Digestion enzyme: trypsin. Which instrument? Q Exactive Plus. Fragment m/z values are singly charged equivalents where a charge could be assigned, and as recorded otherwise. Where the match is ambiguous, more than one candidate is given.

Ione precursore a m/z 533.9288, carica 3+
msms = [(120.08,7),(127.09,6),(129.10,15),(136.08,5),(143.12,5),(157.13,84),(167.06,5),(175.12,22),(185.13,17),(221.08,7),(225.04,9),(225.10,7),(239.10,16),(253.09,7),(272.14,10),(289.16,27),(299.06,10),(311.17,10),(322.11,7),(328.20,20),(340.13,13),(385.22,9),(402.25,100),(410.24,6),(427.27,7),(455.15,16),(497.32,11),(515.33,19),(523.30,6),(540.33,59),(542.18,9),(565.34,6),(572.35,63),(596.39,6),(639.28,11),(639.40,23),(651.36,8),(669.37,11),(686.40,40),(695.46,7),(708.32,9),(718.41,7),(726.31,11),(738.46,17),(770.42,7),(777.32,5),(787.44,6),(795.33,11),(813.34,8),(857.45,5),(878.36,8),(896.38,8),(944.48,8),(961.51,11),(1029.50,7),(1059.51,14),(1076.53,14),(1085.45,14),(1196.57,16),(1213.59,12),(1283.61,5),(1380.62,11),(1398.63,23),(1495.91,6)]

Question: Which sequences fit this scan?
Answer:
  AIDSHDSSTNGLINR (99%)

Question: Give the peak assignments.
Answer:
- a2, 157.13
- y1, 175.12
- b2, 185.13
- int. SH, 225.10
- int. HD, 253.09
- y2-17, 272.14
- y2, 289.16
- int. DSH-18, 322.11
- int. DSH, 340.13
- y3-17, 385.22
- y3, 402.25
- int. DSHD, 455.15
- y4-18, 497.32
- y4, 515.33
- y5, 572.35
- b6, 639.28
- y6-17, 669.37
- y6, 686.40
- b7, 726.31
- y7-17, 770.42
- y7, 787.44
- b8-18, 795.33
- b8, 813.34
- y8-17, 857.45
- b9-18, 896.38
- y9-17, 944.48
- y9, 961.51
- y10-17, 1059.51
- y10, 1076.53
- b11, 1085.45
- y11-17, 1196.57
- y11, 1213.59
- y12-17, 1283.61
- y13-17, 1398.63

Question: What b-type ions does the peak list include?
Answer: b2, b6, b7, b8 and b11.